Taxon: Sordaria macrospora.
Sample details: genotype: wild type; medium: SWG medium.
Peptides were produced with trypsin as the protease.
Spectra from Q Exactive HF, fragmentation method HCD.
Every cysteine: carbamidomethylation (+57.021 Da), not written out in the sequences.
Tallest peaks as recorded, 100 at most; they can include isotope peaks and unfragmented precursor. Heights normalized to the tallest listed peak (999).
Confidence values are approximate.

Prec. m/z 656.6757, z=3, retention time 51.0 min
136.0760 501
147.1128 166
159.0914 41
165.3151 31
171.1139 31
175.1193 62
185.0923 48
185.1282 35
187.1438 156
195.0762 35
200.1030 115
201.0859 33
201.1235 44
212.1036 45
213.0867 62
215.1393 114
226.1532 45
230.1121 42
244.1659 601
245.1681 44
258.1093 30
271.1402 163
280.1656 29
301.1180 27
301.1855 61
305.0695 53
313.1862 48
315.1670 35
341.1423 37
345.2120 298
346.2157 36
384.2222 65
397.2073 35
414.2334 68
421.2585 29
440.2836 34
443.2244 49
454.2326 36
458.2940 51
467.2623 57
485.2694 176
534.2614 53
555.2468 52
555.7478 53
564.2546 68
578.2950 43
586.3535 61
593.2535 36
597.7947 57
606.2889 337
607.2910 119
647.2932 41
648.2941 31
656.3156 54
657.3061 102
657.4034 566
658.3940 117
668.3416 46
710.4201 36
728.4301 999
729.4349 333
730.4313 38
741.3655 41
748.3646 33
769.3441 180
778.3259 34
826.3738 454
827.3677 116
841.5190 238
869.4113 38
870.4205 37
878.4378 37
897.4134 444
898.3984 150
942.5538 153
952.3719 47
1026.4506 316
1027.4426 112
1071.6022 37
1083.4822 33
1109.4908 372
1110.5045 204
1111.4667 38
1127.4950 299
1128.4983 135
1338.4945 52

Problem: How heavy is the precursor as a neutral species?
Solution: Subtract 1.00728 from the m/z and multiply the result by 3: 1967.005 Da.

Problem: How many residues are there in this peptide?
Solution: The peptide is 19 residues long.

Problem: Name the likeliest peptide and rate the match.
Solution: {"KADAGYYGAETIAAQLTPK": "99%"}

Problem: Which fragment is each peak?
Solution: 147.11 (y1) | 244.17 (y2) | 345.21 (y3) | 458.29 (y4) | 586.35 (y5) | 728.43 (y7) | 841.52 (y8) | 421.26 (y8^2) | 942.55 (y9) | 1071.60 (y10) | 315.17 (b3) | 443.22 (b5) | 606.29 (b6) | 769.34 (b7) | 826.37 (b8) | 897.41 (b9) | 1026.45 (b10) | 1127.50 (b11) | 564.25 (b11^2) | 226.15 (y2-18) | 440.28 (y4-18) | 710.42 (y7-18) | 185.09 (b4-17^2) | 1109.49 (b11-18) | 555.25 (b11-18^2) | 555.75 (b11-17^2) | 578.30 (a6) | 869.41 (a9) | 185.13 (internal-IA) | 187.14 (internal-TI-28) | 200.10 (internal-AQ) | 201.09 (internal-AE) | 215.14 (internal-TI) | 258.11 (internal-ADA) | 271.14 (internal-AAQ) | 313.19 (internal-AQL) | 384.22 (internal-IAAQ) | 414.23 (internal-AQLT) | 136.08 (immonium Y) | 245.17 (y2 M+1) | 346.22 (y3 M+1) | 607.29 (b6 M+1) | 729.43 (y7 M+1) | 870.42 (a9 M+1) | 1128.50 (b11 M+1)

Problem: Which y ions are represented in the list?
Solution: y1, y2, y3, y4, y5, y7, y8, y9 and y10.

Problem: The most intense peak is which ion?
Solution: Ion y7 is the peak at m/z 728.4301: the last 7 residues (AAQLTPK), charge 1+.

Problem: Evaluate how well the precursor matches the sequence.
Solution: Theory gives m/z 656.6739; the error is then +2.7 ppm.